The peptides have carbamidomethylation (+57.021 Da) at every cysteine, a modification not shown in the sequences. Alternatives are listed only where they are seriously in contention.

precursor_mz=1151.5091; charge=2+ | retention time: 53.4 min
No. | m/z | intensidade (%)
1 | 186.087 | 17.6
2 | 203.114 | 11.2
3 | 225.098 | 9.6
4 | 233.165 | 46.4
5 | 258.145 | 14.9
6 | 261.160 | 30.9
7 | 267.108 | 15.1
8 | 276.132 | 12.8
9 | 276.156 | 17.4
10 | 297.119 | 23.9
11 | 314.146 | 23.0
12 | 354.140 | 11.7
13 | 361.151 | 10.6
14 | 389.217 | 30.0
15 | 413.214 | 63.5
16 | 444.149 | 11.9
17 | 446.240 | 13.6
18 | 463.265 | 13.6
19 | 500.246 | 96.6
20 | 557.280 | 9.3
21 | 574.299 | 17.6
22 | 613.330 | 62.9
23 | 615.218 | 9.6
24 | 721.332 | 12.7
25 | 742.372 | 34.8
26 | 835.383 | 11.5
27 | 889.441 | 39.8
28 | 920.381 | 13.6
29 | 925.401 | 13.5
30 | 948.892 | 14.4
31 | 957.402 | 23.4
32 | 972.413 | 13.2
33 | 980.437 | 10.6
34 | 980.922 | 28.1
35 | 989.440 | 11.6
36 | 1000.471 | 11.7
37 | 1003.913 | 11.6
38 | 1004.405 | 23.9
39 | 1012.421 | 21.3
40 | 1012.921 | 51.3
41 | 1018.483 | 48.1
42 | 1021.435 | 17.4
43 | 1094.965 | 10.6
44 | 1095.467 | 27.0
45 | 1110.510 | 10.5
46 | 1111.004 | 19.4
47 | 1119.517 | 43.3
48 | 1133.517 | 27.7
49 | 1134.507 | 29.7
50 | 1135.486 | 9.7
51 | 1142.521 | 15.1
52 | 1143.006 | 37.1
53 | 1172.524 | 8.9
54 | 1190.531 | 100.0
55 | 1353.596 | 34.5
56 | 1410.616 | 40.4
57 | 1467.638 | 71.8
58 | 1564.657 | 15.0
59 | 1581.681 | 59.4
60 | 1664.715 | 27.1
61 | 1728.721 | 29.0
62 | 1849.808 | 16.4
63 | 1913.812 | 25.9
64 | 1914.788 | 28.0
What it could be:
* LFQGQM(ox)NGGYGDEFELSHEK, high, 99%
Mods: oxidation on M6
Monoisotopic mass: 2301.0008 Da
Precursor error: +1.2 ppm
Share of listed intensity explained: 77%
Bond coverage: 18 of 19
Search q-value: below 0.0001
Source protein: alkaline phosphatase (Esi_0002_0097, D7FQ12)
Measured neutral mass: 2301.004 Da
Stretches of unproven order: E19-K20
Peak assignments:
ion	m/z
y2	276.16
y3	413.21
y4	500.25
y5	613.33
y6	742.37
y7	889.44
y8	1018.48
y9	1133.52
y10	1190.53
y11	1353.60
y12	1410.62
y13	1467.64
y14	1581.68
y15	1728.72
y17	1913.81
y17++	957.40
y18++	1021.44
y19++	1094.97
b2	261.16
b3	389.22
b4	446.24
b5	574.30
b6	721.33
b7	835.38
y2-H2O	258.15
y8-H2O	1000.47
y10-H2O	1172.52
y14-NH3	1564.66
y15-CH4SO	1664.72
y16-NH3++	920.38
y17-CH4SO	1849.81
y17-CH4SO++	925.40
y17-NH3++	948.89
y18-H2O++	1012.42
y18-NH3++	1012.92
a2	233.17
QG internal	186.09
SH internal	225.10
HE internal	267.11
FQ internal	276.13
QGQ internal	314.15
SHE internal	354.14
y19++ 13C	1095.47

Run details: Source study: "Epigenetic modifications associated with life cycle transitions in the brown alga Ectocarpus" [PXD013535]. Organism: Ectocarpus siliculosus. Digested with trypsin. Instrument: Q Exactive HF-X; fragmentation: HCD.